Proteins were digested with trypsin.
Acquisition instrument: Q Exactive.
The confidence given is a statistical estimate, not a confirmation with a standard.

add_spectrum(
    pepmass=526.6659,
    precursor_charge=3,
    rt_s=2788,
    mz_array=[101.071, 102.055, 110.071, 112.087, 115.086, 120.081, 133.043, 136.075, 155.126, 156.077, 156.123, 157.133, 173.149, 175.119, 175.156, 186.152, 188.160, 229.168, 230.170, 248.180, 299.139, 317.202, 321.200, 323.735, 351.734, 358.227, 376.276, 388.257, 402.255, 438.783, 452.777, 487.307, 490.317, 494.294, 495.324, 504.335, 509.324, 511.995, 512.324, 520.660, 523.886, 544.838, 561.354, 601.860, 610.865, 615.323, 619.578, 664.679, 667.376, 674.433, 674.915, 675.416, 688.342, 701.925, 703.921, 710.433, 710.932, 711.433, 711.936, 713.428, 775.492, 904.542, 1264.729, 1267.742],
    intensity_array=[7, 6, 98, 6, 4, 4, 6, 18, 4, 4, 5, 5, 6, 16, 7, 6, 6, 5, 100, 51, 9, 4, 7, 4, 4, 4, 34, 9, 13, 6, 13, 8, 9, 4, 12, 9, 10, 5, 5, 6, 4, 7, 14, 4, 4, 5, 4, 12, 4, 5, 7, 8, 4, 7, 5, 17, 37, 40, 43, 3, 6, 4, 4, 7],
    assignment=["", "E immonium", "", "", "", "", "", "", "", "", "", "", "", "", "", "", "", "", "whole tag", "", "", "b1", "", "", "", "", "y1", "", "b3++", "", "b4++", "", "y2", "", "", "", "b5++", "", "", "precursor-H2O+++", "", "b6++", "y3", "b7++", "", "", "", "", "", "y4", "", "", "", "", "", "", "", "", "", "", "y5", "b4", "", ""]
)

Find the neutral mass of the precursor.
That works out to 1576.976 Da: (m/z − 1.00728) × 3.

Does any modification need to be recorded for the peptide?
Yes. To report: a TMT 6/10/11-plex tag on the N-terminus, a TMT 6/10/11-plex tag on K2 and a TMT 6/10/11-plex tag on K8.

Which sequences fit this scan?
  (+229.16)-SK(+229.16)ETLANK(+229.16) [firm, 99%]

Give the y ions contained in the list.
y1, y2, y3, y4 and y5.